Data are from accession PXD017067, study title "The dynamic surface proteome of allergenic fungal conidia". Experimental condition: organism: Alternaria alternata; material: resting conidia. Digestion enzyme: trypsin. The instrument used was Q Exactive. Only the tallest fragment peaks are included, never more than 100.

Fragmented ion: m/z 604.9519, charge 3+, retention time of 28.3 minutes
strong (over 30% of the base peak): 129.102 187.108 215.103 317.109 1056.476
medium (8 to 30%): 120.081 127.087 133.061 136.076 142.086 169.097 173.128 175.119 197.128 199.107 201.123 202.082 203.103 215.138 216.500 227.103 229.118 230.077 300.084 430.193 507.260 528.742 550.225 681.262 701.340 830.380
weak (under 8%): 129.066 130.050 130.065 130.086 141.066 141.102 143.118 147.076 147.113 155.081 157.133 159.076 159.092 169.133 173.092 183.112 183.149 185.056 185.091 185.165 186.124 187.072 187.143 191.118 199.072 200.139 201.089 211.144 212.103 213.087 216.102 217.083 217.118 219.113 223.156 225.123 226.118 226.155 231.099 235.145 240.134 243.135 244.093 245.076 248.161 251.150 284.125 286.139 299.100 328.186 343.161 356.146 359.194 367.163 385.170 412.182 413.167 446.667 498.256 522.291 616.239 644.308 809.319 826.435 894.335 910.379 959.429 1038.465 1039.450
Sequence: DVLSNDLPEEGHMQTK [very strong]
Mods: none | Monoisotopic mass: 1811.8360 Da | Precursor error: -1.2 ppm | Bond coverage: 9 of 15 | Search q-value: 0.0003 | Precursor neutral mass: 1811.834 Da | Specificity: one end was not made by the enzyme | Order not fixed by the main ion series: D1-V2, S4-L7, G11-H12, M13-Q14
What each peak is: 147.113 y1 +K; 248.161 y2 +T; 507.260 y4 +MQ; 701.340 y6 +GH; 830.380 y7 +E; 959.429 y8 +E; 1056.476 y9 +P; 528.742 y9^2+; 215.103 b2 +DV; 328.186 b3 +L; 129.102 y1-H2O; 130.086 y1-NH3; 359.194 y3-NH3; 1038.465 y9-H2O; 1039.450 y9-NH3; 187.108 a2; 299.100 int SND-H2O; 317.109 int SND; 343.161 int NDL; 356.146 int PEE; 413.167 int PEEG; 430.193 int LSND; 550.225 int PEEGH; 681.262 int PEEGHM